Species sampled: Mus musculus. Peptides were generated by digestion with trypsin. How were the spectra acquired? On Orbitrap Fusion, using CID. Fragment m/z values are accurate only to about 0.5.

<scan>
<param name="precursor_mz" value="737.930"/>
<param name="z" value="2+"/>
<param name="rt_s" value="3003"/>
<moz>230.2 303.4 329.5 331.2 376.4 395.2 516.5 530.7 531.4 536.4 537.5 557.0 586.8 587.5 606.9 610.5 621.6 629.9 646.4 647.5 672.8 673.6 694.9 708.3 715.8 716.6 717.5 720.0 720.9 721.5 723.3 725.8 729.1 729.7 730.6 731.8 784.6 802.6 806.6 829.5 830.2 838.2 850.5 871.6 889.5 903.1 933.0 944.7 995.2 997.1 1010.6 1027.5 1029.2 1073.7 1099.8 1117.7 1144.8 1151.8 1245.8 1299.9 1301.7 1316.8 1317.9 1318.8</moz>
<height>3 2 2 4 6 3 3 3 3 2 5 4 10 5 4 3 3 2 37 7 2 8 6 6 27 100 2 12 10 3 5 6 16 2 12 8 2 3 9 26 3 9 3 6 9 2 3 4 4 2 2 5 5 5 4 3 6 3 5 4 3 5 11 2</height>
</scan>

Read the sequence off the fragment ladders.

With a charge of 2+, the precursor at m/z 737.930 amounts to 1473.845 Da as a neutral molecule.

Reading the y ions from the C-terminus, with water plus a proton (19.018) as the start:
y1 376.4: +357.4 = K(+229.16)
y(n) 673.6: +297.2 = perhaps C(+57.02) + H (order unknown)
y(n) 730.6: +57.0 = G
y(n) 829.5: +98.9 = V
y(n) 944.7: +115.2 = D
y(n) 1073.7: +129.0 = E
y(n) 1144.8: +71.1 = A
How far from the last y ion to MH+? 330.1 = T with the terminal +229.16

b ladder as read from the N-terminus, with a proton (1.007) as the base:
b1 331.2: +330.2 = T with the terminal +229.16
b3 531.4: +200.2 = perhaps A + E, or L/I + S, or T + V (order unknown)
b4 646.4: +115.0 = D
b(n) 802.6: +156.2 = perhaps R, or G + V (order unknown)
b(n) 889.5: +86.9 = S
b(n) 1099.8: +210.3 = perhaps L/I + P (order unknown)
Remainder from the last b ion to MH+ minus water: 357.0 = K(+229.16)

From these steps alone: [+229.1629]-TAEDVGS[210.3 Da]K[+229.1629].

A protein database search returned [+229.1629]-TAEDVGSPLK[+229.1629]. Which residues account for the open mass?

210.3: PL, 210.137 by calculation
Its calculated mass is 1473.844 Da, and the precursor gives 1473.845.

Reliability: secure, 99%
Fragment annotation: 303.4: a1, 331.2: b1, 376.4: y1, 531.4: b3, 537.5: y8 2+, 646.4: b4, 647.5: b4 iso1, 673.6: y4, 729.1: parent-H2O 2+, 730.6: y5, 784.6: b6-H2O, 802.6: b6, 829.5: y6, 871.6: b7-H2O, 889.5: b7, 944.7: y7, 1073.7: y8, 1099.8: b9, 1144.8: y9